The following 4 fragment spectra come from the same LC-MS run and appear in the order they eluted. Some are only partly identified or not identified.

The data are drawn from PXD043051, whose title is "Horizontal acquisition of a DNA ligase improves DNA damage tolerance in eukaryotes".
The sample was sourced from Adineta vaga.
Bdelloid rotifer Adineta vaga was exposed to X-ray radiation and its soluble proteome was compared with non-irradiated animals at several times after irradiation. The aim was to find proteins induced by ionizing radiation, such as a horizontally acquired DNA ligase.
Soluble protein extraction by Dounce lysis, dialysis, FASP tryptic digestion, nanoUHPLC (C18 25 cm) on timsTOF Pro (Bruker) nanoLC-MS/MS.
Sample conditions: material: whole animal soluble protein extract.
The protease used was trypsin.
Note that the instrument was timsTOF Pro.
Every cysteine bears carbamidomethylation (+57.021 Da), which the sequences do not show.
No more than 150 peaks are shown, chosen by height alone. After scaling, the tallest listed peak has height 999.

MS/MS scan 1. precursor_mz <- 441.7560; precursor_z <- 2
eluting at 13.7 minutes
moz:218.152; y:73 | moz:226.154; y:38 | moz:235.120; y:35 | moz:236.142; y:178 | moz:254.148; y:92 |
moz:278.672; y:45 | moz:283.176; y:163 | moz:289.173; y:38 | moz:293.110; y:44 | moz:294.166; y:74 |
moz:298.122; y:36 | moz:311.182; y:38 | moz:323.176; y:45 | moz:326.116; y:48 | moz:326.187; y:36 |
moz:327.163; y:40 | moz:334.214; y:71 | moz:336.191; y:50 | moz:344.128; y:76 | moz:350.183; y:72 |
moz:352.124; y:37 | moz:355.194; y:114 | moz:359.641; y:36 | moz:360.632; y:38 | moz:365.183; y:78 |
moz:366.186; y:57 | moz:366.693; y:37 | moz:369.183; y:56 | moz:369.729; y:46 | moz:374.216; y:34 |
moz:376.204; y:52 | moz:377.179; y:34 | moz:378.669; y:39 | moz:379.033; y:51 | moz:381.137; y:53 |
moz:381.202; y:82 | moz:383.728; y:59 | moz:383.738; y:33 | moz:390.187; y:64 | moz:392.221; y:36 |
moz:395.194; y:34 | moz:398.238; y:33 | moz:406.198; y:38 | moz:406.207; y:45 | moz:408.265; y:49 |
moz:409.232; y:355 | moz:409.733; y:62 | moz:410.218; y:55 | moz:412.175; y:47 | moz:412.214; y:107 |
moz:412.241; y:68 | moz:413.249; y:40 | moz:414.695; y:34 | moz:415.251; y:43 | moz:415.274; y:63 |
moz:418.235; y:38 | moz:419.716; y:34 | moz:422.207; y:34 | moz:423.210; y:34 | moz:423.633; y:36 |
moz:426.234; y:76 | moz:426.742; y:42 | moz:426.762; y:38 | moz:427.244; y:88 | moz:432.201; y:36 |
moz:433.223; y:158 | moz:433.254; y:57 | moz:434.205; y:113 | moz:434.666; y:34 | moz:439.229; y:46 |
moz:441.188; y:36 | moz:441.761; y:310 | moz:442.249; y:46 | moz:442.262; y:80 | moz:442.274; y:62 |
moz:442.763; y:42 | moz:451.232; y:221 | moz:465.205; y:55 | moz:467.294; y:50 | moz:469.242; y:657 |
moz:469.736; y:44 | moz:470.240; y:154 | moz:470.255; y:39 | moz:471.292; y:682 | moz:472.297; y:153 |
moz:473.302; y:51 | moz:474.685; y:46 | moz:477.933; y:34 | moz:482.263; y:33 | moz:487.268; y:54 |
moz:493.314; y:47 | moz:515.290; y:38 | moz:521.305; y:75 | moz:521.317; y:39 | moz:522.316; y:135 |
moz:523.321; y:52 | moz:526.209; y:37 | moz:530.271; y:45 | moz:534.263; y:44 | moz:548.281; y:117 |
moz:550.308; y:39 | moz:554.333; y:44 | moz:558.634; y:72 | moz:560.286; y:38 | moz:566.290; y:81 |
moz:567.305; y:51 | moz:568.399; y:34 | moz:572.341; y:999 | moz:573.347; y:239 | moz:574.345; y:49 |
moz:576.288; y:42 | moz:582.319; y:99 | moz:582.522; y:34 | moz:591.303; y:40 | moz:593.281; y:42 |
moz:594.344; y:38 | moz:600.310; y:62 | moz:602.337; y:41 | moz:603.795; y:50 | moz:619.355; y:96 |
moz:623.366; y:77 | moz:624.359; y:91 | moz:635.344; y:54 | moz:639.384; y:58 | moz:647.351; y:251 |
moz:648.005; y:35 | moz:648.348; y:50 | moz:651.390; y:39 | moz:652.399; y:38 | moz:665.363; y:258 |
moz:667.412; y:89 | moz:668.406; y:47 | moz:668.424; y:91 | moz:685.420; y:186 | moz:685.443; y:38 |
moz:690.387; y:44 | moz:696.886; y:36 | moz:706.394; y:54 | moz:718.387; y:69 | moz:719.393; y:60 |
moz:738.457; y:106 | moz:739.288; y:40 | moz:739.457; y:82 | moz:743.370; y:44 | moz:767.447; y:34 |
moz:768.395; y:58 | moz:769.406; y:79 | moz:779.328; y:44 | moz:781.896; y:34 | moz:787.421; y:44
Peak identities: no assignments
ID: unassigned

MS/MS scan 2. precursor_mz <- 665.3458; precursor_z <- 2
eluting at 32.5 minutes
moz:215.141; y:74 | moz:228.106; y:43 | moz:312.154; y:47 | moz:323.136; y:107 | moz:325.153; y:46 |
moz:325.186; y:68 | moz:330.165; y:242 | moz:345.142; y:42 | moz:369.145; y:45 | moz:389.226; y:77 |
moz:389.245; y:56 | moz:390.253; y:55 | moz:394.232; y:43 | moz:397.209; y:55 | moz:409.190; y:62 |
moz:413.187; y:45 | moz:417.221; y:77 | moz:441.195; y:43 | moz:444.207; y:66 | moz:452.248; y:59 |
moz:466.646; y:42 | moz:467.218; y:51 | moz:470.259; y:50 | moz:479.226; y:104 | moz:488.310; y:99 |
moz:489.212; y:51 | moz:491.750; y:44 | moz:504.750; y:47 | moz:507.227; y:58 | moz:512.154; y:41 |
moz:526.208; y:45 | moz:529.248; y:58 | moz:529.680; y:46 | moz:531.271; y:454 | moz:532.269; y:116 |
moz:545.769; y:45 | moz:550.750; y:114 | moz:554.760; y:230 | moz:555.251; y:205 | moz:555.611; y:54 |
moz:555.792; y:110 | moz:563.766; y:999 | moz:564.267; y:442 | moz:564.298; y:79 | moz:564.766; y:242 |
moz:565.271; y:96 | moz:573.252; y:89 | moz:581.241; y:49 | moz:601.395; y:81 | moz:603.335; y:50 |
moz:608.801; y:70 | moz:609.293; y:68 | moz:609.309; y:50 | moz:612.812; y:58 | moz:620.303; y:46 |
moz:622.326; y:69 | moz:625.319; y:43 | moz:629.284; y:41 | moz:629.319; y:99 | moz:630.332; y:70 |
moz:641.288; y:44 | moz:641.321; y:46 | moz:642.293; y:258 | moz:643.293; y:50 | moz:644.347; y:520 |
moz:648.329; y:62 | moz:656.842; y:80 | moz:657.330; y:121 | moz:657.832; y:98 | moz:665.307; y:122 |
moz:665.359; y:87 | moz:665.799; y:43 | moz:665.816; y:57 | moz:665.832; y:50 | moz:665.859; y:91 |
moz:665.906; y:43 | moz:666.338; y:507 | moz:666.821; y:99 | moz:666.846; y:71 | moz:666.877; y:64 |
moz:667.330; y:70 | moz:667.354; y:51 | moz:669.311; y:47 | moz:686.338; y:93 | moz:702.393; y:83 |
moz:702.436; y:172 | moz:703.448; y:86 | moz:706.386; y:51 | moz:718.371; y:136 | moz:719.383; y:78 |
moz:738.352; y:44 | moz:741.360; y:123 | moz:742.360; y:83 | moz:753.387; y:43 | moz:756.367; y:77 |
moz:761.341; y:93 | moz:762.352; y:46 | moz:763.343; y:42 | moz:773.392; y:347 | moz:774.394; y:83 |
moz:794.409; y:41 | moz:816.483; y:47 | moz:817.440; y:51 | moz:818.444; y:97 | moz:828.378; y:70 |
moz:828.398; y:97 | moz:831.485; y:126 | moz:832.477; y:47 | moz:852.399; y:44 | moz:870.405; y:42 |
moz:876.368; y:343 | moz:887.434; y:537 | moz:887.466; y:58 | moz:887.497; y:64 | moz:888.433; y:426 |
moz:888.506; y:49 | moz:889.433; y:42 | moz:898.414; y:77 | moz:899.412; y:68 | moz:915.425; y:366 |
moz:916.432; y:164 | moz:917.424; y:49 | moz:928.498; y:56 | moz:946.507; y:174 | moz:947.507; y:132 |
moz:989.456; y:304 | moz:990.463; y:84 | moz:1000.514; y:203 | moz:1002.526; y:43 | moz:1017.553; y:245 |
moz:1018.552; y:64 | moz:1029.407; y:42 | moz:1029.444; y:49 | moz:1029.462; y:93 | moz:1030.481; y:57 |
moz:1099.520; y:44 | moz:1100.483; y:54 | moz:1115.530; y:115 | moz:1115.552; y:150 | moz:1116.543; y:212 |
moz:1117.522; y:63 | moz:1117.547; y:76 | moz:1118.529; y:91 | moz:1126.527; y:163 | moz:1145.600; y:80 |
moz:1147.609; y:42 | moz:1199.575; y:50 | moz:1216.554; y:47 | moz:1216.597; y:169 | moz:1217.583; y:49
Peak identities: no assignments
ID: no reliable match

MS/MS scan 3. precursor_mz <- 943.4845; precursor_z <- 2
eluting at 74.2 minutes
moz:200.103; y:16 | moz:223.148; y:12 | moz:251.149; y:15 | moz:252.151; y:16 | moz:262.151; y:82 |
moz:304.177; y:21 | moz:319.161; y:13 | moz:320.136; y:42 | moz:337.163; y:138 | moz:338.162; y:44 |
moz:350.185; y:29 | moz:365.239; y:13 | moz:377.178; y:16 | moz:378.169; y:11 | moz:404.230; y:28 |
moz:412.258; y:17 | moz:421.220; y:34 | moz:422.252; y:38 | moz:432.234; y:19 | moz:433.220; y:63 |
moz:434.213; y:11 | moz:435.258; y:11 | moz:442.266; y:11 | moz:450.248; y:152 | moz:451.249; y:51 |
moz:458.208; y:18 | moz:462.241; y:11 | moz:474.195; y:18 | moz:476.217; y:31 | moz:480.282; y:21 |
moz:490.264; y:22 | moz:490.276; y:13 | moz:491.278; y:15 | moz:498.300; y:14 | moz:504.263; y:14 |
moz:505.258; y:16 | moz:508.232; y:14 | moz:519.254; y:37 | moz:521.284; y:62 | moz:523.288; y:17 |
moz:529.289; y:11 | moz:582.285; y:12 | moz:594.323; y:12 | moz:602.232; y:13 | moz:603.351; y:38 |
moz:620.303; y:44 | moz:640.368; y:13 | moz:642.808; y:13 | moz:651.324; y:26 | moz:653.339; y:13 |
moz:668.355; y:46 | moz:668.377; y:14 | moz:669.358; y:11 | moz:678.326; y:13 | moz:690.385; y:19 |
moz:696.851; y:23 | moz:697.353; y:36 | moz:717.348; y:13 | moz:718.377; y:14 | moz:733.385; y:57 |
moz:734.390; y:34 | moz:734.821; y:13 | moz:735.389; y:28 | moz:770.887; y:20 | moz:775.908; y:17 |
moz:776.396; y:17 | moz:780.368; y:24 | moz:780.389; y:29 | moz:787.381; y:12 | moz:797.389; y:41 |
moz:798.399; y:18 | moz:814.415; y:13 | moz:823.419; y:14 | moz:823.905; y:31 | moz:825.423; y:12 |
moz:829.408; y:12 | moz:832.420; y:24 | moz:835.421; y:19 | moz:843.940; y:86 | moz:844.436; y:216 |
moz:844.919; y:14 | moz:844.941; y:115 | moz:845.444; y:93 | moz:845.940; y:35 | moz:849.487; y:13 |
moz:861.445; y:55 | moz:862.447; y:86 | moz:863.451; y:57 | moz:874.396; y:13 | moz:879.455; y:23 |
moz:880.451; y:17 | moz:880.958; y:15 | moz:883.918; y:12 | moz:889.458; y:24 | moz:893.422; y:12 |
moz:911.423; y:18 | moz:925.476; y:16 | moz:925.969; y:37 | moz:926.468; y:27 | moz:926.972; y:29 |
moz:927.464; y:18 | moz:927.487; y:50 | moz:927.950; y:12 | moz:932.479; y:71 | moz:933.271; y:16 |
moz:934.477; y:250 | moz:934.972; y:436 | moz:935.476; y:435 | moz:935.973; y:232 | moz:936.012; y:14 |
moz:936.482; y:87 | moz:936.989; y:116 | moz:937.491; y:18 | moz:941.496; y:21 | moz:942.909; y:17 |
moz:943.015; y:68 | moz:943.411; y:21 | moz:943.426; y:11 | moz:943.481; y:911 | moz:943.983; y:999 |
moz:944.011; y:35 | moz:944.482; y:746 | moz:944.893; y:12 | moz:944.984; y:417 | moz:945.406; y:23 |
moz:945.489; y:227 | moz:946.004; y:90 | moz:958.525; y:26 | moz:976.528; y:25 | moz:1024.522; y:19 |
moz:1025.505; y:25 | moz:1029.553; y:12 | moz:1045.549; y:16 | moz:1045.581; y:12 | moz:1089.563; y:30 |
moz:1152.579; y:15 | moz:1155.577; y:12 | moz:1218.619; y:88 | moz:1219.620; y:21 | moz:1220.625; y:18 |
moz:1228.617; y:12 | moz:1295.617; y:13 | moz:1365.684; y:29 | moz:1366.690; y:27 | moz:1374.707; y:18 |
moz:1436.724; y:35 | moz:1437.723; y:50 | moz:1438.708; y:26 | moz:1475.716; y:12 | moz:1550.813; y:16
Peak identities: no assignments
ID: no peptide assigned

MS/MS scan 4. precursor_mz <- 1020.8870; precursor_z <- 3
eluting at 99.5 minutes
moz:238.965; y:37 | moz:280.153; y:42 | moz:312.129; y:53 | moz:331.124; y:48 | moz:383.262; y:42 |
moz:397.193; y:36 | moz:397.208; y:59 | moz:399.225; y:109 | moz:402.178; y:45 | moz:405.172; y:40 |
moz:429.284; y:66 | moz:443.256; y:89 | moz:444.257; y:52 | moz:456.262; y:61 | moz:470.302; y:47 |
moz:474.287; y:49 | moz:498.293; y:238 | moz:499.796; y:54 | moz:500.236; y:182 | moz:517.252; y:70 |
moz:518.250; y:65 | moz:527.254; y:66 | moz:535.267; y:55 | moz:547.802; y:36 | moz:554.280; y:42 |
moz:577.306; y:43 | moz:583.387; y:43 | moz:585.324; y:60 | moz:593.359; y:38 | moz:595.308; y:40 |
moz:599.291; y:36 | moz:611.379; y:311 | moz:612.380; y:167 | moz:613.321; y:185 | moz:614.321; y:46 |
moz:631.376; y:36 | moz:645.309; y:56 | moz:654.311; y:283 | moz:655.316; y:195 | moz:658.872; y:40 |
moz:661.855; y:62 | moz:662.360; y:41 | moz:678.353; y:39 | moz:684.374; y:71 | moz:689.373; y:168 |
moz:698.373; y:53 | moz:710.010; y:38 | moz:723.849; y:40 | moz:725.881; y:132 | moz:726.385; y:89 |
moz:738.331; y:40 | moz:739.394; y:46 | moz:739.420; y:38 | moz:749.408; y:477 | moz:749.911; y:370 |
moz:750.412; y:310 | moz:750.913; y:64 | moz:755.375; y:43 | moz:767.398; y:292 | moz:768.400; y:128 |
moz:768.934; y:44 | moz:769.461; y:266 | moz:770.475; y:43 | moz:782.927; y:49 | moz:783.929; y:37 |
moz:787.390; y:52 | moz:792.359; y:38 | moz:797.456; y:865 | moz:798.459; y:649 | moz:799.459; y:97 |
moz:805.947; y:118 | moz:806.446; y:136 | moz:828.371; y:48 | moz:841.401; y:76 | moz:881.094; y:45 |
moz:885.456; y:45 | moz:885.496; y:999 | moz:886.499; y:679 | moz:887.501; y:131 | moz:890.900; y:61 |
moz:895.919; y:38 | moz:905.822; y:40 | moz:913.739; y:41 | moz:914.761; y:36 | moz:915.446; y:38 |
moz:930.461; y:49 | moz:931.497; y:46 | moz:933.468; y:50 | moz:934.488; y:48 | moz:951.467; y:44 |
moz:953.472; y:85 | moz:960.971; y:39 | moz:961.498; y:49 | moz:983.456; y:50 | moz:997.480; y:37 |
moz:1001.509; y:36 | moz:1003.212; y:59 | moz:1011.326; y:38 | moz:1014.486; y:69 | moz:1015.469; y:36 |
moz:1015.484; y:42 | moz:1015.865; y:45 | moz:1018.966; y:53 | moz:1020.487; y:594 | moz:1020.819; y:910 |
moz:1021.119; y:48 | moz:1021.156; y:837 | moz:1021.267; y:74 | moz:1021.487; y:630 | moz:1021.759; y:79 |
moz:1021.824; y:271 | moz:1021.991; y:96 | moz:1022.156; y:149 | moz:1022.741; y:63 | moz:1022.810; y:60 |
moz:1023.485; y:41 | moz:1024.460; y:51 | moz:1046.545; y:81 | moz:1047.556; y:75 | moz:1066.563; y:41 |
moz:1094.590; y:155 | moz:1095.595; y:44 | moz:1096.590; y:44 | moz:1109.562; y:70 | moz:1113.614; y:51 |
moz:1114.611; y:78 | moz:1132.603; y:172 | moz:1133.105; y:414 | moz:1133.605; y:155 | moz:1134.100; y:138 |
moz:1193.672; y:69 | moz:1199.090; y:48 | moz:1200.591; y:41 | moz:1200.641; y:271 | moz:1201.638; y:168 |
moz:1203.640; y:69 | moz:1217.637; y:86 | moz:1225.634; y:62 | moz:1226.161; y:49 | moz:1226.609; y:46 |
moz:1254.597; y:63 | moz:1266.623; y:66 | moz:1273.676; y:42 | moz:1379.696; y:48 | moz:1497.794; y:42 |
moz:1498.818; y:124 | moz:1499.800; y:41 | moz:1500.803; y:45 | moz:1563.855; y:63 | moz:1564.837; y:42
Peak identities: 885.50 [y7+] | 797.46 [b7+] | 886.50 [y7+ M+1] | 798.46 [b7+ M+1] | 611.38 [b6+] | 654.31 [internal-PEAVEQ] | 769.46 [a7+] | 498.29 [b5+] | 655.32 [internal-PEAVEQ M+1] | 689.37 [y5+] | 612.38 [b6+ M+1] | 1094.59 [b10+] | 887.50 [y7+ M+2] | 399.23 [b4+] | 799.46 [b7+ M+2] | 443.26 [y7++] | 1114.61 [y9+ M+1] | 1193.67 [b11+] | 1563.86 [b14+] | 585.32 [y4-NH3+] | 397.21 [internal-PEAV] | 499.80 [y8++] | 1113.61 [y9+] | 474.29 [y3+] | 470.30 [a5+] | 402.18 [internal-SQW] | 1095.60 [b10+ M+1] | 1096.59 [y9-NH3+] | 583.39 [a6+] | 593.36 [b6-H2O+] | 739.42 [y13-H2O++]
ID: VEVAVLWPEAVEQLPAITDIPVSQWIR via the M+2 peak
Confidence: 60%
Runners-up: VEVAVLWPEAVEQ[Deamidated]LPAITDIPVSQWIR via the M+1 peak (prob. 30%)